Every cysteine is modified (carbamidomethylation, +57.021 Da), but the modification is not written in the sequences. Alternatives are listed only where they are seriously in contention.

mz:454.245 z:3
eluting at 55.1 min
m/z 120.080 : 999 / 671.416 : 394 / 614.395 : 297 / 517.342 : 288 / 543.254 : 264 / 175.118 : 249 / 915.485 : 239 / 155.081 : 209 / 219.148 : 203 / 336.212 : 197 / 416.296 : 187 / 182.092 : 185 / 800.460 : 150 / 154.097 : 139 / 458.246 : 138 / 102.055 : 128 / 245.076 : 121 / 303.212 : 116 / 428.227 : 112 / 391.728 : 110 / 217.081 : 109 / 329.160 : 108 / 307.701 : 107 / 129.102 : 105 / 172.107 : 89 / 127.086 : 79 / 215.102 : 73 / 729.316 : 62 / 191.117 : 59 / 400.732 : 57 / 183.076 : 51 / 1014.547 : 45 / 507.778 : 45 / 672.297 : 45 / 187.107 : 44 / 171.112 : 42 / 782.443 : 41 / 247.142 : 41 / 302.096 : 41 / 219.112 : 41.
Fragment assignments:
102.055	Imm-E
120.080	Imm-F
127.086	int. GP-CO
155.081	int. GP
172.107	a2
175.118	y1
182.092	b2-H2O
183.076	b2-NH3
187.107	int. VD-CO
191.117	int. AF-CO
215.102	int. VD
217.081	int. DE-CO
219.112	int. AF
219.148	int. FV-CO
245.076	int. DE
247.142	int. FV
302.096	int. DEG
303.212	y2
307.701	y5 2+
329.160	b3-H2O
336.212	y6 2+
391.728	y7-H2O 2+
400.732	y7 2+
416.296	y3
428.227	b4-H2O
458.246	y8 2+
507.778	y9 2+
517.342	y4
543.254	b5-H2O
614.395	y5
671.416	y6
672.297	b6-H2O
729.316	b7-H2O
782.443	y7-H2O
800.460	y7
915.485	y8
1014.547	y9
Best hit: QAFVDEGPTLKR (0.99)
Formula: C60H97N17O19; Calculated monoisotopic mass: 1359.7147 Da; Matched intensity: 95%; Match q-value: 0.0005; Source protein: Large ribosomal subunit protein uL22 (rplV, P42060); Residues: 73-84; Protein's organism: Bacillus subtilis; Precursor neutral mass: 1359.713 Da; Specificity: one end was not made by the enzyme; Stretches of unproven order: Q1-F3

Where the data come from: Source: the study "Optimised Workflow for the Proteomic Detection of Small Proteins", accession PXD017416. Taxonomy: Bacillus subtilis subsp. subtilis str. 168. The sample: strain: 168 trp+; material: cells (intracellular proteins); extract: Lys-C digest; method: Q Exactive, HCD. Which fragmentation method? HCD.